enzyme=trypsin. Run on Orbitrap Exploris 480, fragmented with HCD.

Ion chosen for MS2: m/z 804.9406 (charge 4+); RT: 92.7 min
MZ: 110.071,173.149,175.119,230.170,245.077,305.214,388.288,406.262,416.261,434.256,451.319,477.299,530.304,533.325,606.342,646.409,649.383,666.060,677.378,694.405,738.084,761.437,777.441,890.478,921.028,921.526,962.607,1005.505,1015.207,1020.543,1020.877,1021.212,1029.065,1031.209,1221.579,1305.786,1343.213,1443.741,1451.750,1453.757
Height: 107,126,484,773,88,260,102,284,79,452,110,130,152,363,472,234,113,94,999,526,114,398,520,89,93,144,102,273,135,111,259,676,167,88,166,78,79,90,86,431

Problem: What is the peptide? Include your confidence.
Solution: (+304.21)-EVLDEDTDEEK(+304.21)ETLK(+304.21)NQLR (prob. 99%)

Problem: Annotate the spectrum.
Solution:
175.119  y1
416.261  y3
530.304  y4
962.607  y5
1305.786  y8
666.060  y11^3+
738.084  y13^3+
434.256  b1
533.325  b2
646.409  b3
761.437  b4
890.478  b5
1005.505  b6
1221.579  b8
406.262  a1
305.214  tag ion

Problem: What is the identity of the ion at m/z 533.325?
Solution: m/z 533.325 = b2; the first 2 residues (EV), charge 1+.

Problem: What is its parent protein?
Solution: Rab GTPase-activating protein 1 (RABGAP1, Q9Y3P9), residues 990 to 1008.